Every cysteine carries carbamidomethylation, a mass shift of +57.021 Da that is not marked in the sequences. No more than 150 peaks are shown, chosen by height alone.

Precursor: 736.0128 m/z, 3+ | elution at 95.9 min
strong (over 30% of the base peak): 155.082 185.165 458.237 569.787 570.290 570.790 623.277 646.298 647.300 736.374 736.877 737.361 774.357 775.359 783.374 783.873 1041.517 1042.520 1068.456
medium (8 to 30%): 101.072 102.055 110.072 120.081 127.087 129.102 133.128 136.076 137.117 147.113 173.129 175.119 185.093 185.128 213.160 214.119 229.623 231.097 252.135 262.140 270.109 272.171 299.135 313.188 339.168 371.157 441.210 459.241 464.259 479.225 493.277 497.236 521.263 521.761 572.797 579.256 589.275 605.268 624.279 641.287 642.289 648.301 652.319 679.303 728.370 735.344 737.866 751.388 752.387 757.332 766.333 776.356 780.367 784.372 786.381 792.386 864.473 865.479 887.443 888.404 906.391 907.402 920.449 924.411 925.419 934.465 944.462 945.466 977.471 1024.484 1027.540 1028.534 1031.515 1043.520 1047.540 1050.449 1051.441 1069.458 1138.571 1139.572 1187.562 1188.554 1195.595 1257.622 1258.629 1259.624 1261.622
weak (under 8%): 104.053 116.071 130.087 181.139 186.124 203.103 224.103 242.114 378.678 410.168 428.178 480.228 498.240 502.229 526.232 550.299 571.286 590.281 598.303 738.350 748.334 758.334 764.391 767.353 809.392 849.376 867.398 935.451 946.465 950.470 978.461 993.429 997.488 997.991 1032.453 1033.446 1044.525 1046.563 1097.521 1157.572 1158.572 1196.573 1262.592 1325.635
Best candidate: GSPGPSGTPGDTGPPGLQGMPGER, probability 99%
Share of listed intensity explained: 59%; Bond coverage: 13 of 23; From protein: Collagen alpha-2(V) chain (COL5A2, P05997); Position in protein: 744-767; Taxon: Homo sapiens; Observed mass: 2205.017 Da; Residues the ladder does not order: G1-P3, P5-T8, P9-T12, P21-E23
Peak assignments: 101.072 = immonium Q, 102.055 = immonium E, 104.053 = immonium M, 127.087 = internal PG-28, 155.082 = internal PG, 175.119 = y(1), 185.093 = internal SP, 214.119 = a(3), 224.103 = b(3)-18, 229.623 = y(4)^2+, 242.114 = b(3), 252.135 = internal PGP, 270.109 = internal PGD, 299.135 = b(4), 339.168 = internal SPGP, 371.157 = internal TPGD, 378.678 = y(7)-18^2+, 428.178 = internal PGDTG, 441.210 = y(4)-17, 458.237 = y(4), 459.241 = y(4) 13C, 493.277 = internal PPGLQ, 497.236 = internal PGPSGT, 498.240 = internal PGPSGT 13C, 521.263 = y(10)^2+, 521.761 = y(10)^2+ 13C, 550.299 = internal PPGLQG, 569.787 = y(11)^2+, 570.290 = y(11)^2+ 13C, 570.790 = y(11)^2+ 13C2, 571.286 = y(11)^2+ 13C3, 589.275 = y(5), 590.281 = y(5) 13C, 598.303 = y(12)^2+, 623.277 = b(8)-18, 624.279 = b(8)-18 13C, 641.287 = b(8), 642.289 = b(8) 13C, 646.298 = y(6), 647.300 = y(6) 13C, 648.301 = y(6) 13C2, 757.332 = y(7)-17, 758.334 = y(7)-17 13C, 774.357 = y(7), 775.359 = y(7) 13C, 776.356 = y(7) 13C2, 783.374 = y(16)^2+, 783.873 = y(16)^2+ 13C, 784.372 = y(16)^2+ 13C2, 887.443 = y(8), 944.462 = y(9), 945.466 = y(9) 13C, 946.465 = y(9) 13C2, 993.429 = b(12)-18, 1024.484 = y(10)-17, 1041.517 = y(10), 1042.520 = y(10) 13C, 1043.520 = y(10) 13C2, 1044.525 = y(10) 13C3, 1050.449 = b(13)-18, 1068.456 = b(13), 1069.458 = b(13) 13C, 1138.571 = y(11), 1139.572 = y(11) 13C, 1195.595 = y(12)

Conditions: Source organism: Homo sapiens. Recorded for this sample: material: cultured cells; method: SILAC triplex (light, medium, heavy), Q Exactive HCD DDA; mixed cell types: embryonic stem cells, embryonic stem cell-derived MSC, bone marrow-derived MSC; extract: nuclear protein fraction; fraction: 2. Proteolysis was carried out with trypsin. Dissociation method: HCD.